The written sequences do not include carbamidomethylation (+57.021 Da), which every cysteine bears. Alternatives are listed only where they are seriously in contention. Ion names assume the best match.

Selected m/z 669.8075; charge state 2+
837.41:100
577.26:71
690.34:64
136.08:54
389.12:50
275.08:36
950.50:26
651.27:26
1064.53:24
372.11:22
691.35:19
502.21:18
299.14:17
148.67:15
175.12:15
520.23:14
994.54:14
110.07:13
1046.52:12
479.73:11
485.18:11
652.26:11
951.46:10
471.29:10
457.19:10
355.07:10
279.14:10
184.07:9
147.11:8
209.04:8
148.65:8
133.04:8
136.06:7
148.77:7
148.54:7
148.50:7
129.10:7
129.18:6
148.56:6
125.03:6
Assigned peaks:
mz,ion
175.12,y1+
520.23,y4+
577.26,y5+
690.34,y6+
837.41,y7+
950.50,y8+
1064.53,y9+
275.08,b2+
389.12,b3+
502.21,b4+
485.18,b4-NH3+
133.04,a1+
Peptide call: CNNLFIGANCR, 99%
Mods: only the fixed ones; Monoisotopic mass: 1337.5969 Da; Mass error: +2.7 ppm; Bond coverage: 7 of 10; Stretches of unproven order: C1-N2, A8-C10

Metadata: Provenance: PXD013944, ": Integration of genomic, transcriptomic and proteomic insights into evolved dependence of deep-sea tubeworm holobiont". Recorded for this sample: organism: Paraescarpia echinospica with endosymbiont; material: trophosome; setting: deep-sea cold seep. Cleaved with trypsin. Source instrument: LTQ Orbitrap.